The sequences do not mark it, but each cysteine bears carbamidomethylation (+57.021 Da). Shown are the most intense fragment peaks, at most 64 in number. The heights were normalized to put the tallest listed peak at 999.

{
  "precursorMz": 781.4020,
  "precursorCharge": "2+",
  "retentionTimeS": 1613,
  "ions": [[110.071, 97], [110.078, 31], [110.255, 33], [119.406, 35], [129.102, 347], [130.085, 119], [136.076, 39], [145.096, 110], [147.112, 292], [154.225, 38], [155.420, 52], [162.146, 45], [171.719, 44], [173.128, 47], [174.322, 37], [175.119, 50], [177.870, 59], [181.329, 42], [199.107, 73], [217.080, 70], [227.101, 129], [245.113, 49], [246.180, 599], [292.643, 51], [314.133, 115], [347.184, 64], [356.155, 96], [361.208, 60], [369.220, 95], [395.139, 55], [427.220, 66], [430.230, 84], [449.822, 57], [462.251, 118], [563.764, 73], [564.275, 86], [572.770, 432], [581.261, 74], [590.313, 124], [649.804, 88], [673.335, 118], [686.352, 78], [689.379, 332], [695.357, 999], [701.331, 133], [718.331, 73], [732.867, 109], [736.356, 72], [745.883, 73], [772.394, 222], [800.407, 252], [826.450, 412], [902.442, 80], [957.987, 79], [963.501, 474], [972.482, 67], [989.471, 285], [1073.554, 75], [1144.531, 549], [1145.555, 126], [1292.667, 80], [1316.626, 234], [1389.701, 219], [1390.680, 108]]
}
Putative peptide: ATPESLHHVQTDVK (0.99)
Theoretical neutral mass: 1560.7896 Da | Explained intensity: 63% | Cleavages seen: 11 of 13 | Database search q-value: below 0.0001 | From protein: Thymosin beta (MEDL_22125, A0A8S3RLW7) | Taxon: Mytilus edulis | Observed mass: 1560.789 Da | Residues the ladder does not order: E4-L6
Peak assignments:
* 110.071 = imm. H
* 129.102 = y1-H2O+
* 130.085 = y1-NH3+
* 145.096 = a2+
* 147.112 = y1+
* 199.107 = internal TP
* 217.080 = internal ES
* 227.101 = internal PE
* 246.180 = y2+
* 314.133 = internal PES
* 361.208 = y3+
* 427.220 = internal PESL
* 462.251 = y4+
* 564.275 = internal PESLH
* 590.313 = y5+
* 649.804 = b12-H2O++
* 686.352 = y12-H2O++
* 689.379 = y6+
* 695.357 = y12++
* 701.331 = internal PESLHH
* 736.356 = b7+
* 745.883 = y13++
* 772.394 = prec-H2O++
* 826.450 = y7+
* 963.501 = y8+
* 972.482 = b9+
* 1292.667 = y11+
* 1316.626 = b12+
* 1389.701 = y12+

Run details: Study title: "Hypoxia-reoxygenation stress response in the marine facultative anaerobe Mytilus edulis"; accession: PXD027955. Sampled organism(s): Mytilus edulis. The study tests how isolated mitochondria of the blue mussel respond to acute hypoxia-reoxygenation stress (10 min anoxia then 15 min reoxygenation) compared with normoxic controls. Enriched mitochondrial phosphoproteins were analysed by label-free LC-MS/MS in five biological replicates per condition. The sample: material: digestive gland mitochondria; extract: phosphoprotein enrichment; treatment: hypoxia-reoxygenation (10 min anoxia, 15 min reoxygenation). Protein digestion was performed with trypsin. The data come from Q Exactive.